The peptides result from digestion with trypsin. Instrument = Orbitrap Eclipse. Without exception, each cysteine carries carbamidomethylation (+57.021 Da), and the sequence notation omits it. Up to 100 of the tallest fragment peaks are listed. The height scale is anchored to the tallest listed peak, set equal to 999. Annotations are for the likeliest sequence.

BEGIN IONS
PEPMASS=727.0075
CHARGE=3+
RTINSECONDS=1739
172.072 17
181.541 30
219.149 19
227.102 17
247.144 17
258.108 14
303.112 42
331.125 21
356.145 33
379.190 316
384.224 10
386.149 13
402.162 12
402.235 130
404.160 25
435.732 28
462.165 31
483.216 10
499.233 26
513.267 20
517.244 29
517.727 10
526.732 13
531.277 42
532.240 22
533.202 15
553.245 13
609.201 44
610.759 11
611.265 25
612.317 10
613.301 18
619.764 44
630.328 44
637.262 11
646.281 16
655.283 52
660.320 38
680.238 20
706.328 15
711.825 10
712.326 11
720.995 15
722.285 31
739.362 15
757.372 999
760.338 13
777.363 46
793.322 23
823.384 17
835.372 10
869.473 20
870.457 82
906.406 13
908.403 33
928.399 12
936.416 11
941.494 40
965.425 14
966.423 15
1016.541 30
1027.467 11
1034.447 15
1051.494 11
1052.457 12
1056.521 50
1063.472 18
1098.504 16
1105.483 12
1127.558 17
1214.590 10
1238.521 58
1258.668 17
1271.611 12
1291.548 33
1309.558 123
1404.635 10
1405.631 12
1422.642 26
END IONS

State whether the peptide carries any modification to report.
Yes - oxidation on M7.

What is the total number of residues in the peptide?
Its length is 21 residues.

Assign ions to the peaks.
402.235 (y4) | 531.277 (y5 +E) | 660.320 (y6 +E) | 757.372 (y7 +P) | 379.190 (y7++) | 870.457 (y8 +L) | 435.732 (y8++) | 941.494 (y9 +A) | 1056.521 (y10 +D) | 1127.558 (y11 +A) | 1214.590 (y12 +S) | 1271.611 (y13 +G) | 172.072 (b2 +NG) | 303.112 (b3 +M) | 404.160 (b4 +T) | 517.244 (b5 +L) | 630.328 (b6 +L) | 777.363 (b7 +M[Oxidation]) | 908.403 (b8 +M) | 965.425 (b9 +G) | 1052.457 (b10 +S) | 1238.521 (b12 +AD) | 1309.558 (b13 +A) | 1422.642 (b14 +L) | 384.224 (y4-H2O) | 513.267 (y5-H2O) | 739.362 (y7-H2O) | 823.384 (y16-NH3++) | 386.149 (b4-H2O) | 499.233 (b5-H2O) | 612.317 (b6-H2O) | 613.301 (b6-NH3) | 760.338 (b7-NH3) | 1034.447 (b10-H2O) | 1105.483 (b11-H2O) | 1291.548 (b13-H2O) | 1404.635 (b14-H2O) | 227.102 (internal-PE) | 258.108 (internal-ADA) | 331.125 (internal-GSAD) | 356.145 (internal-PEE) | 611.265 (internal-PEEPSA) | 966.423 (b9 isotope) | 1405.631 (b14-H2O isotope)

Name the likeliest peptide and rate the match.
* NGMTLLM[Oxidation]MGSADALPEEPSAK, 0.90
* NGMTLLMM[Oxidation]GSADALPEEPSAK, 0.05
The doubt is over which residue is modified.

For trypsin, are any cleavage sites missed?
No missed sites.

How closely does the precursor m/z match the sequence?
The calculated m/z equals 727.0075; accordingly, the error equals 0.0 ppm.

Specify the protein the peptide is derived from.
Ubiquitin carboxyl-terminal hydrolase 14 (USP14, P54578), residues 65 to 85.